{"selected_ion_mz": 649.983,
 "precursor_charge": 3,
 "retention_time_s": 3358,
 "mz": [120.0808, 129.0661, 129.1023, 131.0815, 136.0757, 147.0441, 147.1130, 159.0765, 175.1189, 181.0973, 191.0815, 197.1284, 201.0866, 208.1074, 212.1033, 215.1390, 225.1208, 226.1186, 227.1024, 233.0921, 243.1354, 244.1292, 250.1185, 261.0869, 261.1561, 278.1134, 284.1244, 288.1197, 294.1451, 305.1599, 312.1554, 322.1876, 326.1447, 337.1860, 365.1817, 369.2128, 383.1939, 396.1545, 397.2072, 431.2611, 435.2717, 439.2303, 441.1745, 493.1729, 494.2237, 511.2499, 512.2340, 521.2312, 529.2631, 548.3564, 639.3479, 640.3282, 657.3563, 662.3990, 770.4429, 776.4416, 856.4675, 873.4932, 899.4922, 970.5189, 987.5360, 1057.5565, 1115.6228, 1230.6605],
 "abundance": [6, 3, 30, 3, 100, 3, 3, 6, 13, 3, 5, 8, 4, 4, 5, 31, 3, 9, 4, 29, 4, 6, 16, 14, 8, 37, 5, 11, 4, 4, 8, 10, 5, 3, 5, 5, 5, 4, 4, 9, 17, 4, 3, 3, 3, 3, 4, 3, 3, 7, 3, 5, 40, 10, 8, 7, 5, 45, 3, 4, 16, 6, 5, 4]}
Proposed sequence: YNYNYDKNPNNIIFR
How sure: secure
Modified residues: none | Explained intensity: 53% | Bonds covered: 12 of 14 | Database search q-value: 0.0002 | Protein match: Oligopeptide/dipeptide ABC transporter, permease protein (TDE_1074, Q73NS8) | Protein positions: 106-120 | Protein's organism: Treponema denticola | Neutral mass: 1946.927 Da
Peak assignments: 120.0808 [imm. F], 136.0757 [imm. Y], 175.1189 [y1+], 212.1033 [int NP], 244.1292 [int DK], 250.1185 [a2+], 261.0869 [b2-NH3+], 278.1134 [b2+], 305.1599 [y2-NH3+], 322.1876 [y2+], 326.1447 [int NPN], 435.2717 [y3+], 439.2303 [int PNNI], 441.1745 [b3+], 548.3564 [y4+], 662.3990 [y5+], 776.4416 [y6+], 856.4675 [y7-NH3+], 873.4932 [y7+], 970.5189 [y8-NH3+], 987.5360 [y8+], 1115.6228 [y9+], 1230.6605 [y10+]

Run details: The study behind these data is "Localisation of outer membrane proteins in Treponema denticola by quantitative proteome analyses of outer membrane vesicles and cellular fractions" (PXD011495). The sample analysed here came from Treponema denticola ATCC 35405. SDS-PAGE for 6 min, in-gel trypsin digestion, Orbitrap (Q Exactive) LC-MS/MS, label-free quantification with MaxQuant. Sample details: strain: ATCC 35405. The digest was prepared with trypsin. Recorded on Q Exactive.